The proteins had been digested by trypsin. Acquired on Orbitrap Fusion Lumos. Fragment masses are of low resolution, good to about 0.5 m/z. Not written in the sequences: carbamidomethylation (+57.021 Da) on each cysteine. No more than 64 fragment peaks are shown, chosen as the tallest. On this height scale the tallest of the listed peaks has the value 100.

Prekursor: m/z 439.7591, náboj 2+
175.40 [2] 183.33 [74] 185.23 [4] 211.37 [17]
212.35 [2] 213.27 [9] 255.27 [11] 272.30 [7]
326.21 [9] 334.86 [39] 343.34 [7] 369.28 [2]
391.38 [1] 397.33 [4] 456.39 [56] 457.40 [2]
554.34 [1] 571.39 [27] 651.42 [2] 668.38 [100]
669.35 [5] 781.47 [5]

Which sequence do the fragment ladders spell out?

A neutral mass of 877.504 Da follows from the precursor at m/z 439.7591 with charge 2+.

We read the y series from the C-terminus, starting from water plus a proton (19.018):
y1 175.40: +156.38 = R
y2 272.30: +96.90 = P
y3 343.34: +71.04 = A
y4 456.39: +113.05 = L/I
y5 571.39: +115.00 = D
y6 668.38: +96.99 = P
y7 781.47: +113.09 = L/I
Step from the last y ion to MH+: 97.04 = P

The assignment is PLPDLAPR, and calculation gives its mass as 877.502 Da. Telling L from I takes more than these masses.

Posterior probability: 0.99
Peak assignments: y1 (175.40), a2 (183.33), b2 (211.37), y2-17 (255.27), y2 (272.30), y6^2 (334.86), y3 (343.34), y4 (456.39), y4+i (457.40), y5 (571.39), y6-17 (651.42), y6 (668.38), y6+i (669.35), y7 (781.47)